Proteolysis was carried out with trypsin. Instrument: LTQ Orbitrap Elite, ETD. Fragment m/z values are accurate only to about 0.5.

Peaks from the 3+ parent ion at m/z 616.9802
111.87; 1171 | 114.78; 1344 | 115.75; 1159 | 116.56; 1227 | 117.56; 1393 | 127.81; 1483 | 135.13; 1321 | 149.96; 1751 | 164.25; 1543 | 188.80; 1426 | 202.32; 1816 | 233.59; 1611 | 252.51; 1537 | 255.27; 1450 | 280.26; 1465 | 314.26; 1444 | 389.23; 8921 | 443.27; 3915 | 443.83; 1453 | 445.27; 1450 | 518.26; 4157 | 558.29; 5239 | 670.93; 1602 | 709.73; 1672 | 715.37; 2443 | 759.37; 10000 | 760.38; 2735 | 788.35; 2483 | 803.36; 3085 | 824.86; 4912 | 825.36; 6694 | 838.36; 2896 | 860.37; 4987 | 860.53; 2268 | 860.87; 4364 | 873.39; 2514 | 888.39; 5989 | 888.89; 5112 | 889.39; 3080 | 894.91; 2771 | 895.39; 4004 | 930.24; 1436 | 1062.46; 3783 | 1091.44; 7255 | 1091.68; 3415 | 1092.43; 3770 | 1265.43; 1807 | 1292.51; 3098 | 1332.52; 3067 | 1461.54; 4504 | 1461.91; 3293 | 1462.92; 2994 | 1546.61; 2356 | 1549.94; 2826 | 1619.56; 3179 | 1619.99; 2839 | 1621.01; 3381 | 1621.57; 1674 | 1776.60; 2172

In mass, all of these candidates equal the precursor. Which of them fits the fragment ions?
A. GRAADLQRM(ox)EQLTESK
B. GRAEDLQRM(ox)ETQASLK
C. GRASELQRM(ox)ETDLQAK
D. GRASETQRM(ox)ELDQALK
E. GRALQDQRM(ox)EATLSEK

C = GRASELQRM(ox)ETDLQAK.

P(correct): 0.99
What each peak is:
mz,ion
202.32,z2
443.27,z4
558.29,z5
788.35,z7
1091.44,z9
1332.52,z11
1461.54,z12
1619.56,z14
888.39,z15(2+)
389.23,c4
518.26,c5
759.37,c7
1062.46,c9
1292.51,c11
825.36,c14(2+)
860.37,c15(2+)